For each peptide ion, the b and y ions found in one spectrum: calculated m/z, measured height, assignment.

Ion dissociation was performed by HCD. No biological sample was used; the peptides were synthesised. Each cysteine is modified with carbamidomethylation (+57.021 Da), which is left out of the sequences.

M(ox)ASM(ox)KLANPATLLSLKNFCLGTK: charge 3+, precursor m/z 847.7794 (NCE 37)
<peaks>
147.113 47 (y1)
219.080 74 (b2)
248.160 28 (y2)
305.182 57 (y3)
306.112 27 (b3)
418.266 26 (y4)
440.207 12 (b8++)
484.255 13 (y8++)
488.733 15 (b9++)
524.252 18 (b10++)
540.797 8 (y9++)
574.776 18 (b11++)
578.297 50 (y5)
581.242 9 (b5)
584.313 13 (y10++)
631.318 7 (b12++)
640.855 12 (y11++)
694.326 15 (b6)
697.397 9 (y12++)
725.365 48 (y6)
747.921 6 (y13++)
765.363 18 (b7)
831.966 28 (y15++)
839.408 88 (y7)
879.406 68 (b8)
888.987 5 (y16++)
924.506 16 (y17++)
967.503 73 (y8)
981.048 6 (y18++)
1045.096 6 (y19++)
1047.496 7 (b10)
1080.587 39 (y9)
1148.544 6 (b11)
1167.619 100 (y10)
1280.703 40 (y11)
1393.787 17 (y12)
1494.835 20 (y13)
1565.872 6 (y14)
1662.925 6 (y15)
</peaks>

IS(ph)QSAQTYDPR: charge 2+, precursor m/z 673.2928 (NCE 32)
<peaks>
175.119 4 (y1)
272.172 100 (y2)
387.199 1 (y3)
550.262 2 (y4)
651.310 8 (y5)
779.368 8 (y6)
850.405 8 (y7)
937.437 10 (y8)
1065.496 1 (y9)
</peaks>

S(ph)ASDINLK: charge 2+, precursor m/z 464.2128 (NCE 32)
<peaks>
147.113 100 (y1)
239.043 4 (b2)
244.166 4 (y4++)
260.197 45 (y2)
345.195 2 (y6++)
374.240 52 (y3)
487.324 71 (y4)
602.351 38 (y5)
689.383 51 (y6)
760.420 5 (y7)
</peaks>

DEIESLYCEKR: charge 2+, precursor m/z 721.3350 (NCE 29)
<peaks>
175.119 14 (y1)
245.077 94 (b2)
303.214 20 (y2)
358.161 32 (b3)
432.257 6 (y3)
434.721 2 (y6++)
478.237 16 (y7++)
487.203 13 (b4)
542.758 29 (y8++)
574.235 9 (b5)
592.287 27 (y4)
599.300 56 (y9++)
663.822 16 (y10++)
687.320 4 (b6)
755.350 70 (y5)
850.383 2 (b7)
868.435 35 (y6)
955.467 100 (y7)
1084.509 100 (y8)
1139.456 1 (b9)
1197.593 20 (y9)
</peaks>

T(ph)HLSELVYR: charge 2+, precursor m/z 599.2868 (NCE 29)
<peaks>
175.119 9 (y1)
319.080 6 (b2)
338.182 7 (y2)
432.164 2 (b3)
437.251 7 (y3)
508.780 42 (y8++)
679.377 14 (y5)
766.409 100 (y6)
879.493 95 (y7)
1016.552 4 (y8)
</peaks>

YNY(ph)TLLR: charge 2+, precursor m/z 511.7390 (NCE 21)
<peaks>
175.119 22 (y1)
278.114 48 (b2)
288.203 17 (y2)
401.287 13 (y3)
430.207 22 (y6++)
502.335 34 (y4)
521.143 25 (b3)
622.191 5 (b4)
735.275 5 (b5)
745.364 100 (y5)
848.359 5 (b6)
859.407 55 (y6)
</peaks>

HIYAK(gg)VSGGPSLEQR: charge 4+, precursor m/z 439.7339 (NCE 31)
<peaks>
175.119 33 (y1)
207.610 3 (b3++)
243.129 3 (b4++)
251.150 43 (b2)
273.156 4 (y4++)
303.178 54 (y2)
364.198 7 (b5++)
365.198 11 (y6++)
413.732 4 (b6++)
414.214 33 (b3)
432.220 100 (y3)
448.241 3 (y12+++)
485.251 16 (b4)
485.759 3 (b8++)
514.270 13 (b9++)
545.304 37 (y4)
606.312 11 (b11++)
632.336 41 (y5)
727.389 10 (b5)
729.389 7 (y6)
826.457 7 (b6)
930.464 5 (y9)
</peaks>

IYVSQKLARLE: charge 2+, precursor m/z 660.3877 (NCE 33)
<peaks>
148.060 3 (y1)
261.145 3 (y2)
277.155 100 (b2)
365.235 3 (y6++)
376.223 12 (b3)
417.246 10 (y3)
429.264 3 (y7++)
463.255 4 (b4)
472.780 36 (y8++)
488.283 26 (y4)
522.314 47 (y9++)
530.319 16 (b9++)
586.861 4 (b10++)
591.314 2 (b5)
601.367 40 (y5)
603.846 42 (y10++)
719.409 2 (b6)
729.462 35 (y6)
832.493 3 (b7)
857.520 18 (y7)
903.530 1 (b8)
944.552 70 (y8)
1043.621 44 (y9)
1206.684 6 (y10)
</peaks>

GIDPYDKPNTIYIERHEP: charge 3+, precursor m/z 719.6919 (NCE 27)
<peaks>
116.071 29 (y1)
171.113 38 (b2)
286.140 33 (b3)
383.193 10 (b4)
472.235 14 (y7++)
667.316 19 (y5)
684.849 14 (y11++)
748.896 33 (y12++)
780.400 14 (y6)
806.410 19 (y13++)
887.942 43 (y14++)
888.452 38 (b15++)
936.468 100 (y15++)
943.463 43 (y7)
956.981 14 (b16++)
993.981 43 (y16++)
1021.503 19 (b17++)
</peaks>

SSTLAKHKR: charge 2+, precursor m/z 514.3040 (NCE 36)
<peaks>
175.071 4 (b2)
175.119 58 (y1)
276.119 17 (b3)
303.214 7 (y2)
320.206 9 (y5++)
376.748 20 (y6++)
427.272 22 (y7++)
440.273 48 (y3)
470.788 8 (y8++)
568.368 55 (y4)
639.405 100 (y5)
752.489 49 (y6)
853.537 21 (y7)
</peaks>